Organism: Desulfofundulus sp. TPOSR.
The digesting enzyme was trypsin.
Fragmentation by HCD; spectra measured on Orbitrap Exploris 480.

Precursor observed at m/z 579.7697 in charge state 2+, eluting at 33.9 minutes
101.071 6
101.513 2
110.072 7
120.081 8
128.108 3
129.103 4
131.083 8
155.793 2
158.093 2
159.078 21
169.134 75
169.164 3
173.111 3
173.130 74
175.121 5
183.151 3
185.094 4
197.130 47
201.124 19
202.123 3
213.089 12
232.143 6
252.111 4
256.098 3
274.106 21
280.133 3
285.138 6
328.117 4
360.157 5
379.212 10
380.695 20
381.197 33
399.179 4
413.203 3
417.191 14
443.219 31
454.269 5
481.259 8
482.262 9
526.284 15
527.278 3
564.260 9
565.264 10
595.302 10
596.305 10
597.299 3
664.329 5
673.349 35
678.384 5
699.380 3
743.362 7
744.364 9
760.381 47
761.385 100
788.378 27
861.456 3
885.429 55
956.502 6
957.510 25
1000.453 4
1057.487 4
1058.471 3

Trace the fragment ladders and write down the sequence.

Given a precursor m/z of 579.7697 and a charge of 2+, the neutral mass equals 1157.525 Da.

y-ion series, C-terminus onward, starting at 19.018 (water plus a proton):
y1 175.121: +156.103 = R
y2 232.143: +57.022 = G
y3 379.212: +147.069 = F
y4 526.284: +147.072 = F
y5 673.349: +147.065 = F
y6 788.378: +115.029 = D
y7 885.429: +97.051 = P
y8 1000.453: +115.024 = D
y9 1057.487: +57.034 = G
The last y ion falls 101.05 short of MH+, which corresponds to T

b fragments, read from the N-terminus, starting with one proton (1.007):
b2 159.078: +158.071 = possibly A + S, or G + T (order not shown)
b3 274.106: +115.028 = D

Answer: the peptide is TGDPDFFFGR, with calculated mass 1157.514 Da.

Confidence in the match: 99%
Ion assignments: 120.081 is immonium F, 131.083 is a_2, 158.093 is y_1-NH3, 159.078 is b_2, 175.121 is y_1, 232.143 is y_2, 256.098 is b_3-H2O, 274.106 is b_3, 328.117 is int DPD, 360.157 is int PDF, 379.212 is y_3, 443.219 is y_7++, 526.284 is y_4, 673.349 is y_5, 788.378 is y_6, 885.429 is y_7, 1000.453 is y_8, 1057.487 is y_9